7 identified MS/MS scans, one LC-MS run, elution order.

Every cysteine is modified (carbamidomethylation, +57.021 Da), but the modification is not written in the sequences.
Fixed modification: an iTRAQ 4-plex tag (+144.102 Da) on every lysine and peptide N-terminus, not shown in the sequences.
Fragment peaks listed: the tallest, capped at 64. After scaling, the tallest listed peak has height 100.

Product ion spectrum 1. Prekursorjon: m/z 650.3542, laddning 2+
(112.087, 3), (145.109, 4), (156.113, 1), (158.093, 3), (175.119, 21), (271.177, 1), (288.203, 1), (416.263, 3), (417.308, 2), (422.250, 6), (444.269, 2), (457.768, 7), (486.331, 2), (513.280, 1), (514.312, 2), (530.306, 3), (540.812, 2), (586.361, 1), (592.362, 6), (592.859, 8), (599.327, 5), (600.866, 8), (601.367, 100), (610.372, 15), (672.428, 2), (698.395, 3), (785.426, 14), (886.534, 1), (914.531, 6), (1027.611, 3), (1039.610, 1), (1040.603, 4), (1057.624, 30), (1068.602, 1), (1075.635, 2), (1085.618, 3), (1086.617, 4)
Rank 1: KSVS[+79.9663]NGALR
Confidence: secure
PTMs: phosphorylation on S4 | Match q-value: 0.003
Peak assignments: 112.087 -> imm(R-NH3) | 145.109 -> tag ion | 158.093 -> y1-NH3 | 175.119 -> y1 | 271.177 -> y2-NH3 | 288.203 -> y2 | 416.263 -> y4 | 417.308 -> b1 | 422.250 -> b6-H3PO4^2 | 457.768 -> b7-H3PO4^2 | 486.331 -> b2-H2O | 513.280 -> y5-NH3 | 514.312 -> b8-H3PO4^2 | 530.306 -> y5 | 599.327 -> y6-H3PO4 | 601.367 -> prec-H3PO4^2 | 672.428 -> b4-H3PO4 | 698.395 -> y7-H3PO4 | 785.426 -> y8-H3PO4 | 914.531 -> b7-H3PO4 | 1027.611 -> b8-H3PO4

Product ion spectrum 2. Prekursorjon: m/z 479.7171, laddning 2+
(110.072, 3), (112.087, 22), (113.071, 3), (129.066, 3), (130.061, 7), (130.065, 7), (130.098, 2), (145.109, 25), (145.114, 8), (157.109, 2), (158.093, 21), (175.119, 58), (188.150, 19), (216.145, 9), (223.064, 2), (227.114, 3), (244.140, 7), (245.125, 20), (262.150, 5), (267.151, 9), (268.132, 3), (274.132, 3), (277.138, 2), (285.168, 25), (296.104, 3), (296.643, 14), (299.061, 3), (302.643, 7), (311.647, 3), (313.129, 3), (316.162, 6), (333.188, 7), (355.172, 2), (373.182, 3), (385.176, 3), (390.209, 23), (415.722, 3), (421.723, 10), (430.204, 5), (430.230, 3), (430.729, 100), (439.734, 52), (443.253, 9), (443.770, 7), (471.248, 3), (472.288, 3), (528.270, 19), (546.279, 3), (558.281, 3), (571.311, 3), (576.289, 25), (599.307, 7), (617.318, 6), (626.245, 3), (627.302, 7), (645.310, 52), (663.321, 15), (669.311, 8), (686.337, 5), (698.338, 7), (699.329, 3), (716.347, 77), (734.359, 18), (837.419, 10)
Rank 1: AS[+79.9663]WGASR
Confidence: secure
PTMs: phosphorylation on S2 | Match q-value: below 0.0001
Peak assignments: 112.087 -> imm(R-NH3) | 129.066 -> int. GA | 145.109 -> tag ion | 157.109 -> y1-H2O | 158.093 -> y1-NH3 | 175.119 -> y1 | 188.150 -> a1 | 216.145 -> b1 | 244.140 -> y2-H2O | 245.125 -> y2-NH3 | 262.150 -> y2 | 285.168 -> b2-H3PO4 | 316.162 -> y3-NH3 | 333.188 -> y3 | 373.182 -> y4-NH3 | 390.209 -> y4 | 430.729 -> prec-H3PO4^2 | 471.248 -> b3-H3PO4 | 528.270 -> b4-H3PO4 | 558.281 -> y5-H2O | 576.289 -> y5 | 599.307 -> b5-H3PO4 | 626.245 -> b4 | 645.310 -> y6-H3PO4 | 686.337 -> b6-H3PO4

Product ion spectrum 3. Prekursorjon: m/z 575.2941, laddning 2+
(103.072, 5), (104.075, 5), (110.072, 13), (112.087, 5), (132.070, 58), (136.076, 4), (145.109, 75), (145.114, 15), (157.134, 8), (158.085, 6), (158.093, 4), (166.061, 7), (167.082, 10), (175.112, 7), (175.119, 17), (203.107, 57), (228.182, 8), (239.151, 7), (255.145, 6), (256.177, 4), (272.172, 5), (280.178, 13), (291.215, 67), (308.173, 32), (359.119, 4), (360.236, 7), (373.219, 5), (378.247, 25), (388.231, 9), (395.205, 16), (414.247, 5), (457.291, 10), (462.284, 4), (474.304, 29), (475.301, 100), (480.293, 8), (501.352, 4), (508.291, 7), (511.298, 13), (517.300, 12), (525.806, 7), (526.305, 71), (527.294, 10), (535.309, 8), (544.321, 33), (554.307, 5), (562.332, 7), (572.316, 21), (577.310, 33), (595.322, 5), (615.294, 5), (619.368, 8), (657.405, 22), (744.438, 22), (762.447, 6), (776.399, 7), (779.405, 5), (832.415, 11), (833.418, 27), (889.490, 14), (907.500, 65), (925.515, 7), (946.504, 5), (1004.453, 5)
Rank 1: YSLS[+79.9663]PSK
Confidence: secure
PTMs: phosphorylation on S4
Peak assignments: 136.076 -> imm(Y) | 145.109 -> tag ion | 280.178 -> a1 | 291.215 -> y1 | 308.173 -> b1 | 360.236 -> y2-H2O | 378.247 -> y2 | 395.205 -> b2 | 457.291 -> y3-H2O | 475.301 -> y3 | 480.293 -> a3 | 508.291 -> b3 | 526.305 -> prec-H3PO4^2 | 544.321 -> y4-H3PO4 | 577.310 -> b4-H3PO4 | 657.405 -> y5-H3PO4 | 744.438 -> y6-H3PO4

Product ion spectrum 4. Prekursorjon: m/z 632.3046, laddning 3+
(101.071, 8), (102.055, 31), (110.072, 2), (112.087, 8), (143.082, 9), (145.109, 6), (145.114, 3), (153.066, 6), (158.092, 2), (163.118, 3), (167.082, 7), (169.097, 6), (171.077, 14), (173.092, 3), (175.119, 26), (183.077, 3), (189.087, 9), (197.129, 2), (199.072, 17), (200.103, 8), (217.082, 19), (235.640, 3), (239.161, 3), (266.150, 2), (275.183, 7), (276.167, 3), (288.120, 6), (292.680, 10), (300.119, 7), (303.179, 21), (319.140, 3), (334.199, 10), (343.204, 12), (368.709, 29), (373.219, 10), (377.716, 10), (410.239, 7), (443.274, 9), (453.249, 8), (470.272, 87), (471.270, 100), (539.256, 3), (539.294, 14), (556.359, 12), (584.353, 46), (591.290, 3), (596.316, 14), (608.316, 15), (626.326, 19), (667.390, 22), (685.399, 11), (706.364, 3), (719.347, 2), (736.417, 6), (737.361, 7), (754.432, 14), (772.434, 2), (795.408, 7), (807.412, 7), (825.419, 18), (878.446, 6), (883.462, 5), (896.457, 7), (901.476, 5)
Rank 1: GTPALTSEAAQSS[+79.9663]PPTR
Confidence: probable
PTMs: phosphorylation on S13 | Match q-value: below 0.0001
Peak assignments: 101.071 -> imm(Q) | 102.055 -> imm(E) | 112.087 -> imm(R-NH3) | 143.082 -> int. AA | 145.109 -> tag ion | 158.092 -> y1-NH3 | 169.097 -> int. PA | 171.077 -> int. TS-H2O | 175.119 -> y1 | 189.087 -> int. TS | 199.072 -> int. SE-H2O | 200.103 -> int. AQ | 217.082 -> int. SE | 235.640 -> y4^2 | 275.183 -> a2 | 276.167 -> y2 | 288.120 -> int. SEA | 303.179 -> b2 | 319.140 -> y5^2 | 373.219 -> y3 | 443.274 -> a4 | 470.272 -> y4 | 471.270 -> b4 | 539.294 -> y5-H3PO4 | 556.359 -> a5 | 584.353 -> b5 | 626.326 -> y6-H3PO4 | 667.390 -> b6-H2O | 685.399 -> b6 | 772.434 -> b7 | 825.419 -> y8-H3PO4 | 883.462 -> b8-H2O | 896.457 -> y9-H3PO4 | 901.476 -> b8

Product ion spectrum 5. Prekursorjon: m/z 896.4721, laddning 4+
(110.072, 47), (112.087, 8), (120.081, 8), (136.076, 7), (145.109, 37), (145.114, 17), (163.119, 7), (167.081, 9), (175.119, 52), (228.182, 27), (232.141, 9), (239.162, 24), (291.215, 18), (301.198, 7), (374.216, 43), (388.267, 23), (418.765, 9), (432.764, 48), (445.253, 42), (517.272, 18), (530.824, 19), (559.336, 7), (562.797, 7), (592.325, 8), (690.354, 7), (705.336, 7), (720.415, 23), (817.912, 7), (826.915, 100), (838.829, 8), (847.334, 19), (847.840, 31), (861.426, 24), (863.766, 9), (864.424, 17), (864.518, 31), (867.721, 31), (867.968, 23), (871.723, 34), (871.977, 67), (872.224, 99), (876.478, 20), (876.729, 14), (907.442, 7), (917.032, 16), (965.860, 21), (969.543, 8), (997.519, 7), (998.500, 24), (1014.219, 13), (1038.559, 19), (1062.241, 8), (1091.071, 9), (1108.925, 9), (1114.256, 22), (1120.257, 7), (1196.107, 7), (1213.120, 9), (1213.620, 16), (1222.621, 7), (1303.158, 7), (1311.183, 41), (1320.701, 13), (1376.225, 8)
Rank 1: SAAAFKPVGSTSVKS[+79.9663]PSWQRPNQAAPSTGR
Confidence: probable
PTMs: phosphorylation on S15
Peak assignments: 112.087 -> imm(R-NH3) | 120.081 -> imm(F) | 145.109 -> tag ion | 175.119 -> y1 | 232.141 -> b1 | 374.216 -> b3 | 432.764 -> b6^2 | 445.253 -> b4 | 517.272 -> y5 | 530.824 -> b8^2 | 559.336 -> b9^2 | 592.325 -> b5 | 817.912 -> y15-H2O^2 | 826.915 -> y15^2 | 861.426 -> y16-H3PO4^2 | 864.518 -> b6 | 871.977 -> prec-H3PO4^4 | 872.224 -> prec-H3PO4^4 13C | 917.032 -> b15-H3PO4^2 | 997.519 -> y17-H3PO4^2 | 998.500 -> y10 | 1213.120 -> y22-H3PO4^2 | 1213.620 -> y22-H3PO4^2 13C | 1311.183 -> y24-H3PO4^2

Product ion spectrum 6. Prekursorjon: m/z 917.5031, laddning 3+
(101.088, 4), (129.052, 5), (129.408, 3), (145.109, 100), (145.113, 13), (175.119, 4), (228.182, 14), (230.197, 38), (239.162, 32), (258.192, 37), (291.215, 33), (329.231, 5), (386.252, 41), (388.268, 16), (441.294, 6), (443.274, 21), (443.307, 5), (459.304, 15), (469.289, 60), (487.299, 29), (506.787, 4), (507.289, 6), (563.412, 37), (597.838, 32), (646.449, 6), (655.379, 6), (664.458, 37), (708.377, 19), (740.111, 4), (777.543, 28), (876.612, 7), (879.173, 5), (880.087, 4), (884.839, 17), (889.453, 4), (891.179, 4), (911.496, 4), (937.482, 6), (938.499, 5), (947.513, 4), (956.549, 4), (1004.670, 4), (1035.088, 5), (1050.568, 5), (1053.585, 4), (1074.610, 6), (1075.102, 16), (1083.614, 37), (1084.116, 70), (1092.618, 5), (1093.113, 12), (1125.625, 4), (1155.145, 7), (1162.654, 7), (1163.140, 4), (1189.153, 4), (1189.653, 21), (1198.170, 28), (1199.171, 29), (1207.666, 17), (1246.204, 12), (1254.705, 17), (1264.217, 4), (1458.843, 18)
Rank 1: IAGTPGTGGRLS[+79.9663]PENNQVLTKK
Confidence: probable
Alternative assignments: IAGTPGT[+79.9663]GGRLSPENNQVLTKK [outside chance]
Positional isomers that this scan does not fully resolve.
PTMs: phosphorylation on S12 | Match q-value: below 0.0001
Peak assignments for the leading candidate: 145.109 -> tag ion | 230.197 -> a1 | 258.192 -> b1 | 291.215 -> y1 | 329.231 -> b2 | 386.252 -> b3 | 459.304 -> a4 | 469.289 -> b4-H2O | 487.299 -> b4 | 506.787 -> b10^2 | 563.412 -> y2 | 597.838 -> b12-H3PO4^2 | 646.449 -> y3-H2O | 664.458 -> y3 | 777.543 -> y4 | 876.612 -> y5 | 884.839 -> prec-H3PO4^3 | 911.496 -> prec-H2O^3 | 938.499 -> b18-H3PO4^2 | 1004.670 -> y6 | 1035.088 -> y17-H3PO4^2 | 1083.614 -> y18-H3PO4^2 | 1084.116 -> y18-H3PO4^2 13C | 1162.654 -> y20-H3PO4^2 | 1198.170 -> y21-H3PO4^2 | 1458.843 -> y10

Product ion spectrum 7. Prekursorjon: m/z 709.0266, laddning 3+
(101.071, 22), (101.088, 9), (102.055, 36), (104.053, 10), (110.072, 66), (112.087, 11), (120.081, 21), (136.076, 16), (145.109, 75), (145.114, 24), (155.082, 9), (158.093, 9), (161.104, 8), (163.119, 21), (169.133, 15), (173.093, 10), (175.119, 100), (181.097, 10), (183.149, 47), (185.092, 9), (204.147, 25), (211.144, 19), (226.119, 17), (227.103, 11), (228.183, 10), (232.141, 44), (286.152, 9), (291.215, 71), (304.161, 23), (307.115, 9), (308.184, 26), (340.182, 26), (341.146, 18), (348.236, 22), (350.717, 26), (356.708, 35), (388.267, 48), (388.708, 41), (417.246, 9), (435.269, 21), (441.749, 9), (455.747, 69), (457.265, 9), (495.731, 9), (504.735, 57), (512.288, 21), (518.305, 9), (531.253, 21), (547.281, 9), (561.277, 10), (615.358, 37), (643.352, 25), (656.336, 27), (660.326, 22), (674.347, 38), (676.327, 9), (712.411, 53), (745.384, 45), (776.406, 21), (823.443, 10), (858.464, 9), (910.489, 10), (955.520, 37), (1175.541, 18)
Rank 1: SRS[+79.9663]LPENIVEPPM[+15.9949]SGK
Confidence: probable
PTMs: phosphorylation on S3 and oxidation on M13 | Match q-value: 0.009
Peak assignments: 102.055 -> imm(E) | 104.053 -> imm(M) | 112.087 -> imm(R-NH3) | 145.109 -> tag ion | 204.147 -> a1 | 232.141 -> b1 | 291.215 -> y1 | 308.184 -> y5-CH4SO^2 | 340.182 -> y5^2 | 341.146 -> int. PEN | 348.236 -> y2 | 356.708 -> y6-CH4SO^2 | 388.708 -> y6^2 | 435.269 -> y3 | 455.747 -> b7-H3PO4^2 | 457.265 -> b3-H3PO4 | 495.731 -> b7-H2O^2 | 504.735 -> b7^2 | 512.288 -> b8-H3PO4^2 | 518.305 -> y4-CH4SO | 561.277 -> b8^2 | 615.358 -> y5-CH4SO | 712.411 -> y6-CH4SO | 776.406 -> y6 | 910.489 -> b7-H3PO4

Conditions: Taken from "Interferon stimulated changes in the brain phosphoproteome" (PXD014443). Sample species: Mus musculus. Sample details: material: primary astrocytes; extract: singly phosphorylated peptides; fraction: 2. Proteins were cut into peptides with trypsin. The spectra were recorded on Q Exactive.